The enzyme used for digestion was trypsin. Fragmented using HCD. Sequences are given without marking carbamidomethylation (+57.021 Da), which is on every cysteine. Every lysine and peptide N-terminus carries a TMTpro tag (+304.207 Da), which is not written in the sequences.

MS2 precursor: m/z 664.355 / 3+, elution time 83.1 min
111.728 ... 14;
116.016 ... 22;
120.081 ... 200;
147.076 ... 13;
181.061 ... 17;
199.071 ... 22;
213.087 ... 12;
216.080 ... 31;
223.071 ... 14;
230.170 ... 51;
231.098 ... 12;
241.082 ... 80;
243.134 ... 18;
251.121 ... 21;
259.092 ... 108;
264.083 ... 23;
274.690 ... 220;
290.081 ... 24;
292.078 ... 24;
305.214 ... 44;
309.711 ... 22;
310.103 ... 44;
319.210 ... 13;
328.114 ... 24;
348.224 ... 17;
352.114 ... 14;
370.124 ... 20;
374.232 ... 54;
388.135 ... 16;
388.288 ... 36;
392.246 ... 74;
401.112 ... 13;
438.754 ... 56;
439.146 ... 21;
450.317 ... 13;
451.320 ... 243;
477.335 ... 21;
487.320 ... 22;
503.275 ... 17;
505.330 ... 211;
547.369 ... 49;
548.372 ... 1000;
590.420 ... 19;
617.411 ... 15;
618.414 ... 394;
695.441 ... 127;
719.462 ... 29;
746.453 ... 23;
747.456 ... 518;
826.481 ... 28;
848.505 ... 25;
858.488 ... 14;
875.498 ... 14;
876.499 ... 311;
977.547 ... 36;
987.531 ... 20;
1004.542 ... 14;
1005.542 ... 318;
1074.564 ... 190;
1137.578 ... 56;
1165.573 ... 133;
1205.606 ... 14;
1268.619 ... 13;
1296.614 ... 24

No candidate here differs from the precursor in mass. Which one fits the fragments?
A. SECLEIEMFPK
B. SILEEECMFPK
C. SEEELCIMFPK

Option B. Matched fragment ions of the b and y series: 9 for A, 14 for B and 9 for C.

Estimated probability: 99%
Peak labels: imm. F at 120.081; internal EE-CO at 231.098; internal EE-H2O at 241.082; internal LE at 243.134; internal EE at 259.092; internal CM-CO at 264.083; y2++ at 274.690; internal EC at 290.081; internal CM at 292.078; whole tag at 305.214; y3++ at 348.224; internal EEE-H2O at 370.124; internal EEE at 388.135; b1 at 392.246; internal CMF at 439.146; y1 at 451.320; a2 at 477.335; b2-H2O at 487.320; b2 at 505.330; y2 at 548.372; a3 at 590.420; b3 at 618.414; y3 at 695.441; a4 at 719.462; b4 at 747.456; y4 at 826.481; a5 at 848.505; b5-H2O at 858.488; b5 at 876.499; a6 at 977.547; b6-H2O at 987.531; b6 at 1005.542; a7 at 1137.578; b7 at 1165.573; a8 at 1268.619; b8 at 1296.614